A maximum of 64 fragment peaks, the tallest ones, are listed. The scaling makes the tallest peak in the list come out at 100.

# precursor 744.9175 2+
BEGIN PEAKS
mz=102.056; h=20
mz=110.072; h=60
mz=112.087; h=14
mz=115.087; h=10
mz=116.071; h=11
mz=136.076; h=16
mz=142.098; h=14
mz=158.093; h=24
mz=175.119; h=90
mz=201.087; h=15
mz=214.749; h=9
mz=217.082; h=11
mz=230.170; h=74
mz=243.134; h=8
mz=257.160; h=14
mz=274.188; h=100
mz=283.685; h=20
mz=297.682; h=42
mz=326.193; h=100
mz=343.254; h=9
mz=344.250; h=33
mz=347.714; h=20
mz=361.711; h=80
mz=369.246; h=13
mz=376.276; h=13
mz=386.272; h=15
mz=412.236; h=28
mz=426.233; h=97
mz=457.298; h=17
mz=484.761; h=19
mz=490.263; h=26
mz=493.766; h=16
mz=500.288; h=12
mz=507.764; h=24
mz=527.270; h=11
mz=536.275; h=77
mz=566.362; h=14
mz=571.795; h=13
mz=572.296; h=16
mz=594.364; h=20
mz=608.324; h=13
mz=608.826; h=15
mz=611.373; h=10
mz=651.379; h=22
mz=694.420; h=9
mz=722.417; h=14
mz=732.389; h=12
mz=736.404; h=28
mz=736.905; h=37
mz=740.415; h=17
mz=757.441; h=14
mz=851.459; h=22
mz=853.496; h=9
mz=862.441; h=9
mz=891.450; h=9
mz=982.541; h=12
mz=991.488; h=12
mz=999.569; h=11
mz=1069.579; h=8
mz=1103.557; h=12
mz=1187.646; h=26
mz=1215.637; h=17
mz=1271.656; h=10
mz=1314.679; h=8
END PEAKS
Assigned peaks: 102.056 is immonium E, 112.087 is immonium R-17, 158.093 is y1-17, 175.119 is y1, 230.170 is cleaved tag, 257.160 is y2-17, 274.188 is y2, 386.272 is b1, 490.263 is y4, 500.288 is b6^2, 608.324 is b8^2, 608.826 is b8^2 M+1, 611.373 is b3-17, 732.389 is y6, 736.404 is precursor-17^2, 736.905 is precursor-17^2 M+1, 740.415 is b4-17, 757.441 is b4, 853.496 is b5-17, 982.541 is b6-17, 999.569 is b6, 1069.579 is b7-17, 1103.557 is y9, 1187.646 is a8, 1215.637 is b8
ID: [TMT6plex]-RIEELESEVR [0.99]
PTMs: a TMT 6/10/11-plex tag on the N-terminus | Share of listed intensity explained: 40% | Bonds covered: 5 of 9 | Species: Mus musculus | Order not fixed by the main ion series: I2-E4, L5-E6, S7-E8

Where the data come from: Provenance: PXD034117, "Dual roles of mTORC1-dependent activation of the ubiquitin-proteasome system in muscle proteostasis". Organism: Mus musculus. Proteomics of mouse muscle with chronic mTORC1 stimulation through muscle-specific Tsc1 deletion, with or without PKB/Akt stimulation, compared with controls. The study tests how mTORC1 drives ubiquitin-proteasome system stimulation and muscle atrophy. Gastrocnemius or tibialis anterior lysed in SDC, trypsin digested, TMT 10-plex labeled, high-pH fractionated into 12 fractions; nanoLC (EASY-nLC 1000, C18, 90 min gradient) on Q Exactive HF, HCD. Sample conditions: material: skeletal muscle. The peptides come from proteins digested with trypsin. Mass spectrometer used: Q Exactive HF.